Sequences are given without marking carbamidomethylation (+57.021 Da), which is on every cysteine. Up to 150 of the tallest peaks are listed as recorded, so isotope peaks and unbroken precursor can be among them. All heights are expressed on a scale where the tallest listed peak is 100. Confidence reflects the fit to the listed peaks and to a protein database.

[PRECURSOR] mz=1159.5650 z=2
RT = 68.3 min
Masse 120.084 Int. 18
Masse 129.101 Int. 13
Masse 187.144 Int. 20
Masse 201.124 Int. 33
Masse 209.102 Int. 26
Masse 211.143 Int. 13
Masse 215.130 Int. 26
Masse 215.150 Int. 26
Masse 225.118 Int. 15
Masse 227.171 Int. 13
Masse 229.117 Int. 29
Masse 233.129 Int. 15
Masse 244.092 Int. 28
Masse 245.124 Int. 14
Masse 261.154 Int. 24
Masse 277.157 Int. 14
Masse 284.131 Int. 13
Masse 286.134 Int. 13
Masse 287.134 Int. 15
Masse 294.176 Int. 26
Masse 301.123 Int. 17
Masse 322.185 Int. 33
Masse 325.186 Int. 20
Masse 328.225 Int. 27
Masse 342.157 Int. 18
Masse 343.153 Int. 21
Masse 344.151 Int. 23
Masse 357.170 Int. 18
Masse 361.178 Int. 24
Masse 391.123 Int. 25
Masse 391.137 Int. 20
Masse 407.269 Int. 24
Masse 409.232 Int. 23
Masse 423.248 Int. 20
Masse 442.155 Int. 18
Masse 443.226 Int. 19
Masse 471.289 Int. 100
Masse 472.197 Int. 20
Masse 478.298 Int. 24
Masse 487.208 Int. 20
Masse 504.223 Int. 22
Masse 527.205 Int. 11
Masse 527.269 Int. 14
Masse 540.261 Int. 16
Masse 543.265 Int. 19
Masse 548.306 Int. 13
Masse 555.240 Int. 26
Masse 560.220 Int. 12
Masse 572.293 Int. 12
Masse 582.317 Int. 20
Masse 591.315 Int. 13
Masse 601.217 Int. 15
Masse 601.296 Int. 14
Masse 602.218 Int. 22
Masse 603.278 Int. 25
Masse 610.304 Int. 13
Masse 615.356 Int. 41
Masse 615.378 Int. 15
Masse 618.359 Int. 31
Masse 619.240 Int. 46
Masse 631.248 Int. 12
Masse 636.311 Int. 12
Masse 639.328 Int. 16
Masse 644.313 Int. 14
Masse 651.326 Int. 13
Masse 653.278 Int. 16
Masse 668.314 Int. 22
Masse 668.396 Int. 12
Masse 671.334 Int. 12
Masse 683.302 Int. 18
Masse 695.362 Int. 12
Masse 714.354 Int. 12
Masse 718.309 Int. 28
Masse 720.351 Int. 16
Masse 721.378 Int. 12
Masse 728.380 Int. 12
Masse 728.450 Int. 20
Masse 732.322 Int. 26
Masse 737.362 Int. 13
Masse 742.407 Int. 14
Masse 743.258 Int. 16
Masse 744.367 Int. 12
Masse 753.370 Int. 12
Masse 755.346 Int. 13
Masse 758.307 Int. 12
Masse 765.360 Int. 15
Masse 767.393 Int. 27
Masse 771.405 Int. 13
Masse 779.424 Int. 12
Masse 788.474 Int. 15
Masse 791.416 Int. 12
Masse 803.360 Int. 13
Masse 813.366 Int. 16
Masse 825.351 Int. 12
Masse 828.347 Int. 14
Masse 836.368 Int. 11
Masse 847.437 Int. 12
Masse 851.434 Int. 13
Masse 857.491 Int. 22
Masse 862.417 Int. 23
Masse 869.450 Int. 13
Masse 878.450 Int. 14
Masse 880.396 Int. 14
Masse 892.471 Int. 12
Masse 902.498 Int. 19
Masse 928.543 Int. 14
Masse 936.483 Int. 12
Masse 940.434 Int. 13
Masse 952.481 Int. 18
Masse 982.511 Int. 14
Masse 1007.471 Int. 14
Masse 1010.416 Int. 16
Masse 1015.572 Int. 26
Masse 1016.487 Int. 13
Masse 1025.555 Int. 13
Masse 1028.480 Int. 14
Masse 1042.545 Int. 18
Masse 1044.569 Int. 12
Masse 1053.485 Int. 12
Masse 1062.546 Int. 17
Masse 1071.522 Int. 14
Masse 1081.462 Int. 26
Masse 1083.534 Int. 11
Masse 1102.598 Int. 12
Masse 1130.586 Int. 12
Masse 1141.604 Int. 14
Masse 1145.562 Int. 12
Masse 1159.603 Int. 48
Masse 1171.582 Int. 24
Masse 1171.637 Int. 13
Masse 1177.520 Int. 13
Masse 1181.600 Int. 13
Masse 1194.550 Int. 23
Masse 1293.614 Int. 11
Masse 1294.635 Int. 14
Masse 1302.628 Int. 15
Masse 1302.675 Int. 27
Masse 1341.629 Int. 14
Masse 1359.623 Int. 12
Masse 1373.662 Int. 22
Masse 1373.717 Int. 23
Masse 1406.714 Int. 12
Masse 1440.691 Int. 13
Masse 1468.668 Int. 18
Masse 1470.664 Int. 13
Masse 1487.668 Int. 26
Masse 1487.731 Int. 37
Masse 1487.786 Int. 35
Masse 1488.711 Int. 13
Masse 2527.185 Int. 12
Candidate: DIDQM[Oxidation]LVNAMENAEIHAIFK - 99%
Modified residues: oxidation on M5; Calculated monoisotopic mass: 2317.1083 Da; Matched intensity: 23%; Bond coverage: 15 of 19; From protein: Coiled-coil domain-containing protein 39 (Ccdc39, Q9D5Y1); Position in protein: 837-856; Protein's organism: Mus musculus; Observed mass: 2317.115 Da; Stretches of unproven order: D1-I2, M10-N12, F19-K20
Assigned peaks: 129.10 y1-H2O | 201.12 a2 | 229.12 b2 | 277.16 y2-NH3 | 294.18 y2 | 322.19 int. IHA | 344.15 b3 | 407.27 y3 | 472.20 b4 | 478.30 y4 | 555.24 b5-CH4SO | 601.22 b5-H2O | 602.22 b5-NH3 | 615.36 y5 | 619.24 b5 | 728.45 y6 | 732.32 b6 | 744.37 y13++ | 767.39 b7-CH4SO | 813.37 b7-H2O | 857.49 y7 | 928.54 y8 | 1016.49 b9 | 1025.56 y9-NH3 | 1302.63 y11 | 1373.66 y12 | 1487.73 y13

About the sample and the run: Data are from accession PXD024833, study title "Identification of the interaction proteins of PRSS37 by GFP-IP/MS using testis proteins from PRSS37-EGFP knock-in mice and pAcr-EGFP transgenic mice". The sample comes from Mus musculus. Proteolysis was carried out with trypsin. The instrument used was TripleTOF 5600.